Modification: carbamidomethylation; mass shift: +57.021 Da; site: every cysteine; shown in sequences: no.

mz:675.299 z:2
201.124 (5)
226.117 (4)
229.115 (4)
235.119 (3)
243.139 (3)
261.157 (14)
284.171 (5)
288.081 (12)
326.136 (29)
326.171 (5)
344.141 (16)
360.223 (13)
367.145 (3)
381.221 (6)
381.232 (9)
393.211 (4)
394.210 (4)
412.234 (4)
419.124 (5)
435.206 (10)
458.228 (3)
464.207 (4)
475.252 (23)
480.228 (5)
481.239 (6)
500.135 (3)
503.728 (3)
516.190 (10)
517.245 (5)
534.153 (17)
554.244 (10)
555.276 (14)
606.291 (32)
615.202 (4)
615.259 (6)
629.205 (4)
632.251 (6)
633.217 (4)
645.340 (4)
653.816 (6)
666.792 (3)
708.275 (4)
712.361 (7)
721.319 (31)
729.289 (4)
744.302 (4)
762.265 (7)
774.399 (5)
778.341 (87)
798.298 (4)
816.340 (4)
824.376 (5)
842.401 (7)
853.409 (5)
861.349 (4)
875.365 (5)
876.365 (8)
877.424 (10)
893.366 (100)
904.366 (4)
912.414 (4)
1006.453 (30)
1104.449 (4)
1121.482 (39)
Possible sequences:
#1 EVDLDGDMDVNK (0.99)
PTMs: none; Chemical formula: C54H88N14O24S; Matched intensity: 66%; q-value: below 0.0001; Source protein: Probable proline dehydrogenase, mitochondrial (SPCC70.03c, O74524); Taxon: Schizosaccharomyces pombe; Order taken from the database: E1-V2, N11-K12
Labelled peaks:
201.124 → a2
229.115 → b2
261.157 → y2
288.081 → internal DGD
326.136 → b3-H2O
344.141 → b3
360.223 → y3
419.124 → internal DGDM
458.228 → y4-NH3
475.252 → y4
503.728 → y9 2+
554.244 → b5-H2O
606.291 → y5
666.792 → prec-NH3 2+
721.319 → y6
744.302 → b7
778.341 → y7
875.365 → y8-H2O
893.366 → y8
1006.453 → y9
1104.449 → y10-NH3
1121.482 → y10

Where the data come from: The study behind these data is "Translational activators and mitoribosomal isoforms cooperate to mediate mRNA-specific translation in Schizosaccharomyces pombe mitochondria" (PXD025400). Sample origin: Schizosaccharomyces pombe 927. Anti-cMyc immunoprecipitation from mitochondria (Mg2+), short SDS-PAGE migration, Coomassie staining, in-gel trypsin digestion; nanoElute C18 Aurora column 100 min gradient, timsTOF Pro PASEF DDA, m/z 100-1700. Conditions of this sample: material: mitochondria; extract: anti-cMyc immunoprecipitate. Digestion enzyme: trypsin. Spectrometer: timsTOF Pro.